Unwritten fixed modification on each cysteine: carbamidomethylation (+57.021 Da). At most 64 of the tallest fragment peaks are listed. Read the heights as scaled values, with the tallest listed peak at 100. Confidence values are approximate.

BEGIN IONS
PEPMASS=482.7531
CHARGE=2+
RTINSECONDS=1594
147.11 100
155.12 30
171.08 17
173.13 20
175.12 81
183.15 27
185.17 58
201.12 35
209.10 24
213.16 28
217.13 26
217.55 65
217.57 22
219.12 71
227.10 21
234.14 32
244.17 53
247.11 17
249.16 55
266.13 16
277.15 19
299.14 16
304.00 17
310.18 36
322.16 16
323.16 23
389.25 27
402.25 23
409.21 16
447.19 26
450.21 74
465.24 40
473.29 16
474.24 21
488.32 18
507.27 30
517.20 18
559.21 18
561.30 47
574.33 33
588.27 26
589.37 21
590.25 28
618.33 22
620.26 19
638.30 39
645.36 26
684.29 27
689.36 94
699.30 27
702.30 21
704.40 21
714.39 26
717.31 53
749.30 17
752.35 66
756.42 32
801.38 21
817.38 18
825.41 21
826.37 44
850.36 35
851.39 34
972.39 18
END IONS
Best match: IVESEYPK - 85%
PTMs: none
Chemical formula: C44H69N9O15
Precursor error: +0.3 ppm
Matched intensity: 16%
Measured neutral mass: 963.492 Da
Order not fixed by the main ion series: I1-V2, E3-Y6
Fragment ions: [(147.11, "y1+"), (752.35, "y6+"), (185.17, "a2+"), (244.17, "y2+"), (213.16, "b2+"), (474.24, "p-NH3++")]

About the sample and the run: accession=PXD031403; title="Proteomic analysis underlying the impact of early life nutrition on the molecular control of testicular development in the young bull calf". Organism of origin: Bos taurus. Digestion: trypsin. For these measurements the instrument was Q Exactive and fragmentation was done by HCD.